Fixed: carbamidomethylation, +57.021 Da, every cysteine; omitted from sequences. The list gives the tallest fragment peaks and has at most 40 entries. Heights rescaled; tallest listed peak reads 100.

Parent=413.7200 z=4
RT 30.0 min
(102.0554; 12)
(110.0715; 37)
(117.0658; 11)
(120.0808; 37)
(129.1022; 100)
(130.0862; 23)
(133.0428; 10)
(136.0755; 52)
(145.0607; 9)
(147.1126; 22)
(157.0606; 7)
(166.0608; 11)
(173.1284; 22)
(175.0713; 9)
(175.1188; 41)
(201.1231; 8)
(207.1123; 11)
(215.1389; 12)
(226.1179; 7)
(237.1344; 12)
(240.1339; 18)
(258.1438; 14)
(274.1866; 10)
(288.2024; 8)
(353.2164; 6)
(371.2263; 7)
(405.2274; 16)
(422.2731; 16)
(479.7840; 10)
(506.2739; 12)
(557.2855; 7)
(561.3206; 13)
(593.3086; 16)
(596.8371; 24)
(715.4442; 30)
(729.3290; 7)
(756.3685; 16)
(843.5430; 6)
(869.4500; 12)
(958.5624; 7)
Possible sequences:
#1 GSDSIAYDKGEKLLR: almost certain, 99%
Elemental formula: C71H118N20O25 | Protein match: Alpha-adducin (ADD1, P35611) | Protein's organism: Homo sapiens | Order not shown by the fragments: G1-S2, D3-I5, G10-L13
Fragment matches:
(102.0554; 12) "E immonium"
(110.0715; 37) "unknown"
(117.0658; 11) "a2"
(120.0808; 37) "unknown"
(129.1022; 100) "unknown"
(130.0862; 23) "unknown"
(133.0428; 10) "unknown"
(136.0755; 52) "Y immonium"
(145.0607; 9) "b2"
(147.1126; 22) "unknown"
(157.0606; 7) "unknown"
(166.0608; 11) "unknown"
(173.1284; 22) "unknown"
(175.0713; 9) "unknown"
(175.1188; 41) "y1"
(201.1231; 8) "unknown"
(207.1123; 11) "unknown"
(215.1389; 12) "unknown"
(226.1179; 7) "unknown"
(237.1344; 12) "unknown"
(240.1339; 18) "unknown"
(258.1438; 14) "unknown"
(274.1866; 10) "unknown"
(288.2024; 8) "y2"
(353.2164; 6) "unknown"
(371.2263; 7) "unknown"
(405.2274; 16) "unknown"
(422.2731; 16) "y7++"
(479.7840; 10) "y8++"
(506.2739; 12) "unknown"
(557.2855; 7) "unknown"
(561.3206; 13) "y9++"
(593.3086; 16) "unknown"
(596.8371; 24) "y10++"
(715.4442; 30) "y6"
(729.3290; 7) "unknown"
(756.3685; 16) "unknown"
(843.5430; 6) "y7"
(869.4500; 12) "unknown"
(958.5624; 7) "y8"
Probable second peptide in the scan: LEKLYSTMVR [z=3] - 274.19 -> y2 | 371.23 -> b3 | 405.23 -> y3 | 506.27 -> y4 | 593.31 -> y5 | 756.37 -> y6 | 869.45 -> y7

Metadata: Sample species: Homo sapiens. Conditions of this sample: material: peripheral blood mononuclear cells; treatment: inflammatory stimulation; extract: nuclear proteins; method: Q Exactive LC-MS/MS. Peptides were generated by digestion with trypsin. For these spectra the fragmentation method was HCD.